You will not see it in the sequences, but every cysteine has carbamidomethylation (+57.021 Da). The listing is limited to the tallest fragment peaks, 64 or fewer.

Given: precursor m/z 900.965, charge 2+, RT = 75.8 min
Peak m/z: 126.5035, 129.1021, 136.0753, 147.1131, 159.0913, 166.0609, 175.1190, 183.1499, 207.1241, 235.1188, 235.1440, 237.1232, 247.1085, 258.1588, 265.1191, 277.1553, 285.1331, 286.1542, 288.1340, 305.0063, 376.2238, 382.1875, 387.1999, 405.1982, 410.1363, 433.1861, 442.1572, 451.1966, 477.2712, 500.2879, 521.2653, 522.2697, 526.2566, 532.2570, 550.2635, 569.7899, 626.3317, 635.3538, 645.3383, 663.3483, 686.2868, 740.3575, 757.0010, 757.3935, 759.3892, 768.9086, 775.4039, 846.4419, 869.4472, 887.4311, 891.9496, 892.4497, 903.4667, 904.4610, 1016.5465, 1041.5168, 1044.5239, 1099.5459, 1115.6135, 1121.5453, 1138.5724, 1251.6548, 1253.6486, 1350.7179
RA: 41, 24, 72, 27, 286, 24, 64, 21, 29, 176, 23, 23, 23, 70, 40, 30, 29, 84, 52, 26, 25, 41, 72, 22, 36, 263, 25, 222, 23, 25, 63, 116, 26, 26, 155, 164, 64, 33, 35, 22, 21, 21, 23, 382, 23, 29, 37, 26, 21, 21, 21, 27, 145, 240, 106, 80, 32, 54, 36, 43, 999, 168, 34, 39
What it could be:
* YTWVIPHFPSGNVQR, probability 99%
Chemical formula: C85H121N23O21; Calculated monoisotopic mass: 1799.9107 Da; Bond coverage: 8 of 14; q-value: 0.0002; Neutral mass: 1799.915 Da; Order not shown by the fragments: Y1-T2, P9-Q14
Matched peaks:
1138.57: y10
757.39: y7
159.09: immonium W
433.19: b3-H2O
904.46: y8
451.20: b3
235.12: PH internal
1251.65: y11
569.79: y10(2+)
550.26: b4
522.27: a4
286.15: y2-NH3
1041.52: y9
136.08: immonium Y
387.20: TWV internal
626.33: y11(2+)
175.12: y1
521.27: y9(2+)
288.13: TW internal
1121.55: y10-NH3
382.19: PHF internal
265.12: b2
1350.72: y12
645.34: b5-H2O
635.35: a5
1044.52: b8
207.12: PH-CO internal
285.13: HF internal
768.91: y13(2+)
892.45: p-NH3(2+)
532.26: b4-H2O
500.29: TWVI internal
237.12: a2
247.11: b2-H2O
663.35: b5
891.95: p-H2O(2+)
887.43: y8-NH3

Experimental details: The enzyme used for digestion was trypsin. Which instrument and fragmentation? Q Exactive HF-X and HCD.